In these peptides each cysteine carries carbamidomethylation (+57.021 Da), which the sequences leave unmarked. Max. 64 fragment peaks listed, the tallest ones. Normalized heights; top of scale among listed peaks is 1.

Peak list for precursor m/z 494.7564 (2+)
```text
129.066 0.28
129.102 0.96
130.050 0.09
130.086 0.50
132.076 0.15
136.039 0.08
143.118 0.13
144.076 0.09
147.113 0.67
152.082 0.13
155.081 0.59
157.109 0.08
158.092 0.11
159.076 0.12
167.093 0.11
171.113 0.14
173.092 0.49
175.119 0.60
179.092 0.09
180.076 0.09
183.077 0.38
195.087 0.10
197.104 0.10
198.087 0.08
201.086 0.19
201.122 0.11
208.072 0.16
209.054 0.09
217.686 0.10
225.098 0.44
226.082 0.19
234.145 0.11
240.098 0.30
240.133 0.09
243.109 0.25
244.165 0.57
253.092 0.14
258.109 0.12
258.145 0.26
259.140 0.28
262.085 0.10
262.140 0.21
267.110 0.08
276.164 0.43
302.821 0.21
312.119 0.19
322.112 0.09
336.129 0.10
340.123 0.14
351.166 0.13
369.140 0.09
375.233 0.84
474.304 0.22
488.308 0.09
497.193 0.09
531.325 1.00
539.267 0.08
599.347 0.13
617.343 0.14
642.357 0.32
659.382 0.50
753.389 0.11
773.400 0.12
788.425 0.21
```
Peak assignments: 531.325 is y5, 375.233 is y3, 175.119 is y1, 659.382 is y6, 173.092 is a2, 276.164 is y2, 183.077 is b2-H2O, 642.357 is y6-NH3, 259.140 is y2-NH3, 474.304 is y4, 788.425 is y7, 201.086 is b2, 312.119 is b3-H2O, 158.092 is y1-NH3, 497.193 is b5-H2O, 157.109 is y1-H2O
Likeliest peptide: EAEQGVVTR (0.99)
Calculated monoisotopic mass: 987.4985 Da; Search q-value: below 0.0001; Protein: Protein HflK (hflK, B4F268); Position in protein: 104-112; Organism: Proteus mirabilis; Observed mass: 987.498 Da

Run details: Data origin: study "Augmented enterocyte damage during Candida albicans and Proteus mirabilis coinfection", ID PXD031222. The study covers Candida albicans and Proteus mirabilis HI4320. The sample: strain: HI4320; medium: KBM cell culture medium; treatment: none (unconditioned medium); time: 5 h. The digesting enzyme was trypsin. MS/MS acquired on Q Exactive HF.